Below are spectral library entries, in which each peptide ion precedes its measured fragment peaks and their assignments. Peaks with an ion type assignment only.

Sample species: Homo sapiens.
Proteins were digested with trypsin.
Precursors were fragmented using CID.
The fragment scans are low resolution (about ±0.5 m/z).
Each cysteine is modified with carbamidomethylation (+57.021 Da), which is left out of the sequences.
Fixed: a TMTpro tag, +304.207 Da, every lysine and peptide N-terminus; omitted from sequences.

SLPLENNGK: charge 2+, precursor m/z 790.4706
392.31 = 31% = b1
451.50 = 7% = y1
477.45 = 11% = a2
487.53 = 7% = b2-H2O
505.46 = 54% = b2
508.40 = 15% = y2
687.62 = 9% = a4
715.56 = 13% = b4
736.57 = 24% = y4
781.88 = 69% = prec-H2O^2+
844.68 = 20% = b5
865.62 = 17% = y5
1057.80 = 8% = y7-H2O
1072.78 = 7% = b7
1075.86 = 100% = y7
1076.80 = 8% = y7 isotope
1129.74 = 6% = b8
1188.91 = 19% = y8
P(correct): 99%

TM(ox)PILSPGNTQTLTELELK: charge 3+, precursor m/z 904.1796
406.43 = 8% = b1
451.43 = 100% = y1
452.39 = 18% = y1 isotope
553.52 = 21% = b2
564.59 = 72% = y2
565.54 = 15% = y2 isotope
675.61 = 11% = y3-H2O
693.65 = 46% = y3
694.60 = 14% = y3 isotope
763.72 = 19% = b4
772.42 = 8% = b12-H2O^2+
781.68 = 19% = b12^2+
806.74 = 33% = y4
807.73 = 11% = y4 isotope
829.41 = 58% = b13-H2O^2+
838.19 = 13% = b13^2+
865.85 = 10% = y13-H2O^2+
874.82 = 33% = y13^2+
876.70 = 73% = b5
877.68 = 35% = b5 isotope
888.93 = 18% = b14^2+
935.77 = 23% = y5
936.69 = 8% = y5 isotope
944.48 = 52% = b15-H2O^2+
953.31 = 18% = b15^2+
963.78 = 73% = b6
964.74 = 32% = b6 isotope
1010.04 = 49% = b16^2+
1036.89 = 25% = y6
1037.88 = 10% = y6 isotope
1074.25 = 37% = b17^2+
P(correct): 99%

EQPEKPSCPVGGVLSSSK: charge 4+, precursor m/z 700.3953
451.42 = 64% = y1
538.51 = 43% = y2
610.97 = 100% = b5^2+
625.60 = 56% = y3
626.54 = 11% = y3 isotope
712.60 = 19% = y4
783.22 = 41% = b8^2+
881.39 = 29% = b10^2+
987.90 = 39% = b13^2+
1044.32 = 15% = b14^2+
P(correct): 99%